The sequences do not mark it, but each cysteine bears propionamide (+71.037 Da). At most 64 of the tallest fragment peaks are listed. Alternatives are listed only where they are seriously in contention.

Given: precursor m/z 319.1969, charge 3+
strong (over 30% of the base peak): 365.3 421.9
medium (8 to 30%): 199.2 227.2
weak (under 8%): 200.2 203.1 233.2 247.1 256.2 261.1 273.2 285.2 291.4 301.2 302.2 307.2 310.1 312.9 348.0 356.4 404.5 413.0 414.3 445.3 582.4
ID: ILFHALNK (almost certain, 98%)
PTMs: none
Formula: C46H74N12O10
Precursor mass error: +4.0 ppm
Cleavages seen: 3 of 7
Protein: Tetracycline resistance protein Tn5397 (tetM, Q188V1)
Position in protein: 111-118
Species: Clostridioides difficile
Precursor neutral mass: 954.569 Da
Residues whose order the peaks leave open: F3-H4, A5-K8
Peak labels: y4 at 445.3 | y6 2+ at 365.3 | y7 2+ at 421.9 | b2 at 227.2 | b4 2+ at 256.2 | a2 at 199.2

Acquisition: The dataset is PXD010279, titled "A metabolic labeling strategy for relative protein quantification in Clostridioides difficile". Species: Clostridioides difficile 630. Sample conditions: strain: 630Δerm; material: cells; extract: cytosolic protein fraction; medium: brain heart infusion (BHI) complex medium; time: late exponential phase; internal standard: 15N-labelled cells grown on 15N-CDCM. The protease used was trypsin. Instrument: LTQ Orbitrap Velos; fragmentation: CID. Fragment tolerance: 0.5 m/z.